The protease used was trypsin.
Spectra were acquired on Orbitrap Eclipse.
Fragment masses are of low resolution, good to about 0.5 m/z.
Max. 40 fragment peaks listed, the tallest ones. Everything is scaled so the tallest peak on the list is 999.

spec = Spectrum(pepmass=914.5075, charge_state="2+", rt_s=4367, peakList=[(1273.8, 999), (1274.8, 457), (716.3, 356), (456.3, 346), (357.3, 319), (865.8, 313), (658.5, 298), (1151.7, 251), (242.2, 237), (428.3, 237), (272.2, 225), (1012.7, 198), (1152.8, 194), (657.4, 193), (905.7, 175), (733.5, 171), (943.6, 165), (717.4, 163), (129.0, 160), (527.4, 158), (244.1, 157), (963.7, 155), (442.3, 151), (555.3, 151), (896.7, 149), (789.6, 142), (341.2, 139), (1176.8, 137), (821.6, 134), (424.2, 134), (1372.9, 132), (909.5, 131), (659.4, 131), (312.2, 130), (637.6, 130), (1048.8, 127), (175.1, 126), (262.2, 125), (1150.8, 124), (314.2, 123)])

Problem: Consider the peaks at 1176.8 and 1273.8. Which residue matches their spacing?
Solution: The difference is 97.0, which corresponds to proline (P), residue mass 97.1.

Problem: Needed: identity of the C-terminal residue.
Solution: K = lysine.

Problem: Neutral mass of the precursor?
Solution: It is 1827.000 Da, since (m/z − 1.00728) × 2 gives that value.

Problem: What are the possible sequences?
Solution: LQDVVPGATLTGTTLVDK 0.99

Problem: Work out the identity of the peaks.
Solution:
262.2 y(2) +DK
733.5 y(7)
1048.8 y(10) +TLT
1176.8 y(12) +GA
1273.8 y(13) +P
637.6 y(13)++
1372.9 y(14) +V
242.2 b(2) +LQ
357.3 b(3) +D
456.3 b(4) +V
555.3 b(5) +V
129.0 y(1)-H2O
244.1 y(2)-H2O
658.5 y(6)-H2O
428.3 a(4)
527.4 a(5)
905.7 precursor-H2O++
659.4 y(6)-H2O isotope
1274.8 y(13) isotope

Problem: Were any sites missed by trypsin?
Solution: No missed cleavages.